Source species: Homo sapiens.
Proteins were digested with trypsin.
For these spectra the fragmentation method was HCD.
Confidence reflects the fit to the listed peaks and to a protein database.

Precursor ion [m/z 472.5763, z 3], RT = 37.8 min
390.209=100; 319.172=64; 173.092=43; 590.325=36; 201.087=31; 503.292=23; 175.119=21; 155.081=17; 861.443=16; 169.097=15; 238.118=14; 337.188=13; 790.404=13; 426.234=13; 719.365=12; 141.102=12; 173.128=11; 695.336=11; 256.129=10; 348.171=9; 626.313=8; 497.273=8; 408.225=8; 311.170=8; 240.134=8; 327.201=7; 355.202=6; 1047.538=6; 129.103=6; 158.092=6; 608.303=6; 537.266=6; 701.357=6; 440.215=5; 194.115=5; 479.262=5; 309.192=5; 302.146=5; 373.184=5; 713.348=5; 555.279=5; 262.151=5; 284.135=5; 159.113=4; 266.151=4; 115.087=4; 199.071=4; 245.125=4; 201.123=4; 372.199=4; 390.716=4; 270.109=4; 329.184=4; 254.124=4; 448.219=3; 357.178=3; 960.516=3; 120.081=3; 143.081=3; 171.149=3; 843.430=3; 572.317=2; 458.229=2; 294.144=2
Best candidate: AEPASVAAESLAGSR - firm
Modified residues: none | Mass error: +1.3 ppm | From protein: Exosome complex component RRP40 (EXOSC3, Q9NQT5) | Residues: 2-16 | Protein's organism: Homo sapiens | Observed mass: 1414.707 Da
What each peak is: y1 at 175.119, y2 at 262.151, y3 at 319.172, y4 at 390.209, y5 at 503.292, y6 at 590.325, y7 at 719.365, y8 at 790.404, y9 at 861.443, y10 at 960.516, y11 at 1047.538, b2 at 201.087, b6 at 555.279, b7 at 626.313, y1-NH3 at 158.092, y2-NH3 at 245.125, y3-NH3 at 302.146, y4-H2O at 372.199, y4-NH3 at 373.184, y6-H2O at 572.317, y7-H2O at 701.357, y9-H2O at 843.430, b6-H2O at 537.266, b7-H2O at 608.303, a2 at 173.092, AA-CO internal at 115.087, PA-CO internal at 141.102, AA internal at 143.081, PA internal at 169.097, SL-CO internal at 173.128, SL internal at 201.123, PAS-H2O internal at 238.118, PAS internal at 256.129, ASVA internal at 329.184, PASVA internal at 426.234, PASVAA internal at 497.273